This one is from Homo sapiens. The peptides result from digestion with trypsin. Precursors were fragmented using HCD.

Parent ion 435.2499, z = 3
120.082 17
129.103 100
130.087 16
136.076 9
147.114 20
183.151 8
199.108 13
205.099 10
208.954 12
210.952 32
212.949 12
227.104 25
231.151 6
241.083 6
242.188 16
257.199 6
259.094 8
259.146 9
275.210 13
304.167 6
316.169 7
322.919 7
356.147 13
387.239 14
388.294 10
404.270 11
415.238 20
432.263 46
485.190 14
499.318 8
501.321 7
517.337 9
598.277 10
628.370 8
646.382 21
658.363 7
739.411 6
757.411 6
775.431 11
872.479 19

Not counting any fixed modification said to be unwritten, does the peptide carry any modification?
No reportable modification.

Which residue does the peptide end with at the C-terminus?
Lysine, K.

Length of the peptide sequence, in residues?
11 amino acid residues.

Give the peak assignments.
- 147.11: y1 +K
- 275.21: y2 +K
- 388.29: y3 +I
- 517.34: y4 +E
- 646.38: y5 +E
- 775.43: y6 +E
- 872.48: y7 +P
- 432.26: b4
- 658.36: b6 +PE
- 129.10: y1-H2O
- 130.09: y1-NH3
- 257.20: y2-H2O
- 628.37: y5-H2O
- 757.41: y6-H2O
- 259.15: b2-NH3
- 316.17: b3-NH3
- 415.24: b4-NH3
- 404.27: a4
- 199.11: int(PE-CO)
- 205.10: int(FG)
- 227.10: int(PE)
- 241.08: int(EE-H2O)
- 242.19: int(IK)
- 259.09: int(EE)
- 304.17: int(FGV)
- 356.15: int(PEE)
- 485.19: int(PEEE)
- 598.28: int(PEEEI)
- 120.08: Imm-F

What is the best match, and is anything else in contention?
KFGVPEEEIKK (very strong)

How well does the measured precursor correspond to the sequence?
Expected m/z 435.2467; deviation +7.3 ppm.

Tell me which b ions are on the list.
b4 and b6.

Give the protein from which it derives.
Transcription initiation factor TFIID subunit 1-like (TAF1L, Q8IZX4), residues 1028 to 1038 (shared; other genes: 1).